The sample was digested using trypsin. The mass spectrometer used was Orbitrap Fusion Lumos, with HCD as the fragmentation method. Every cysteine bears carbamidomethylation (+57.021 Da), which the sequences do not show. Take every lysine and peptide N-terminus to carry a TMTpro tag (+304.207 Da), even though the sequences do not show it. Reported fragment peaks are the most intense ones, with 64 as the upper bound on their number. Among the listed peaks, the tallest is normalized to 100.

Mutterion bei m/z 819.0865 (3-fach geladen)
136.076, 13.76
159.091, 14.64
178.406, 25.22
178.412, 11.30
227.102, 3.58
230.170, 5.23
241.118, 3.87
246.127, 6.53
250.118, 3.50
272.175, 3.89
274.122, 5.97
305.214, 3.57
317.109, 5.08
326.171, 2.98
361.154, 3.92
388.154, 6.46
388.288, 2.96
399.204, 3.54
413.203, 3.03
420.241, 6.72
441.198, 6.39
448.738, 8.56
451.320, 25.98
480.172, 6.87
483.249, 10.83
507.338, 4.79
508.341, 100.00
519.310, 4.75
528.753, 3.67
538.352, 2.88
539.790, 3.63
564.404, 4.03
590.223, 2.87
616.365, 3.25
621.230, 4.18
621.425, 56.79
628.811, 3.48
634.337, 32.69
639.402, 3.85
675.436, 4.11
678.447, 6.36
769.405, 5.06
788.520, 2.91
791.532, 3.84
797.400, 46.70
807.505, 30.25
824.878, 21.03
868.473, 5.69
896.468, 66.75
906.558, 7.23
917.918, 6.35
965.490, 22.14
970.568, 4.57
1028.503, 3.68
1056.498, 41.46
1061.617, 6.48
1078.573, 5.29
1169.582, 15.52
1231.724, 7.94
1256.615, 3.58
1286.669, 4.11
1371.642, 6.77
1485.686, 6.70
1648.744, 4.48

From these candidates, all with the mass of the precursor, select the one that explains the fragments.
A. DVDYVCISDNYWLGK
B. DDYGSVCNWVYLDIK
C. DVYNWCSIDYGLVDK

DVDYVCISDNYWLGK, option A. Matches among the b and y ions: 17 for A, 3 for B and 3 for C.

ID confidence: almost certain, 99%
Labelled peaks:
136.076 → immonium Y
159.091 → immonium W
246.127 → int. CI-CO
274.122 → int. CI
305.214 → intact tag
317.109 → int. SDN
361.154 → int. CIS
420.241 → b1+
451.320 → y1+
480.172 → int. SDNY
508.341 → y2+
519.310 → b2+
621.425 → y3+
634.337 → b3+
769.405 → a4+
797.400 → b4+
807.505 → y4+
868.473 → a5+
896.468 → b5+
970.568 → y5+
1028.503 → a6+
1056.498 → b6+
1169.582 → b7+
1256.615 → b8+
1286.669 → y8+
1371.642 → b9+
1485.686 → b10+
1648.744 → b11+